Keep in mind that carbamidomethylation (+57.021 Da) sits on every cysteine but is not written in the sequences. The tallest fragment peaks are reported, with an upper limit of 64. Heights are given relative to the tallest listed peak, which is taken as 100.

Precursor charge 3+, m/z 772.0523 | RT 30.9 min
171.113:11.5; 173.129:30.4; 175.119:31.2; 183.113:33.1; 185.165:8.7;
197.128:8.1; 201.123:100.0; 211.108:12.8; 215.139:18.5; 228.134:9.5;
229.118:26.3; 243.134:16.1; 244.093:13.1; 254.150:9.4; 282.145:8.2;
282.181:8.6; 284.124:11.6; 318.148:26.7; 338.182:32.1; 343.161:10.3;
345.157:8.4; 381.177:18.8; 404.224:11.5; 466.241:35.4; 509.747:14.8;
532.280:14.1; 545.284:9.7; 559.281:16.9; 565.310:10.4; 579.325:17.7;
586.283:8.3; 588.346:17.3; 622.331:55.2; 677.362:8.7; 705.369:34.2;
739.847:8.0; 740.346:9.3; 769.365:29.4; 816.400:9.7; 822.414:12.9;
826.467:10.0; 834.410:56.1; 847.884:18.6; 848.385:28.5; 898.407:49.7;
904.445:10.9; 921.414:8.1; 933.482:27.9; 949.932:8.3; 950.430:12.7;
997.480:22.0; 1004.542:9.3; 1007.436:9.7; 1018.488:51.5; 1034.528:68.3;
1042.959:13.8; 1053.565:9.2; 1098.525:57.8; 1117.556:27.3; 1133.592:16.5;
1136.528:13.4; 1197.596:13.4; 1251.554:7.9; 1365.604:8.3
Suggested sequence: GLM[Oxidation]LTKDENVVTVEM[Oxidation]GVQYR
Probability correct: 99%
Lower-ranked matches: nothing close
Molecular formula: C98H164N26O34S2
Mass error: +0.3 ppm
Cleavages seen: 15 of 19
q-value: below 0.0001
Protein: Protein HflK (hflK, B6EMQ5)
Neutral mass: 2313.135 Da
Stretches of unproven order: G1-L2, L4-T5, K6-E8
Fragment annotation:
175.119 → y1
338.182 → y2
466.241 → y3
565.310 → y4
622.331 → y5
769.365 → y6
898.407 → y7
997.480 → y8
1098.525 → y9
1197.596 → y10
171.113 → b2
318.148 → b3
532.280 → b5
904.445 → b8
1018.488 → b9
509.747 → b9++
1117.556 → b10
559.281 → b10++
705.369 → y6-CH4SO
834.410 → y7-CH4SO
933.482 → y8-CH4SO
1034.528 → y9-CH4SO
1133.592 → y10-CH4SO
254.150 → b3-CH4SO
1053.565 → b10-CH4SO
343.161 → int(ENV)

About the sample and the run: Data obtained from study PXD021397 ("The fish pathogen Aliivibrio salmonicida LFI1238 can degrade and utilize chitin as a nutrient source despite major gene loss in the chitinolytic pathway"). Taxon: Aliivibrio salmonicida LFI1238. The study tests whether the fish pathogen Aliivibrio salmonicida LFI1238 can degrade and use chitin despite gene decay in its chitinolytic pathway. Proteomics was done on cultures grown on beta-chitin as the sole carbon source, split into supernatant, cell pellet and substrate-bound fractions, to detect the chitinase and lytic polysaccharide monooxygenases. Sample details: strain: LFI1238; medium: minimal medium with 1% beta-chitin as sole carbon source; time: mid-exponential phase. The digestion used trypsin. Instrument: Q Exactive; fragmentation: HCD.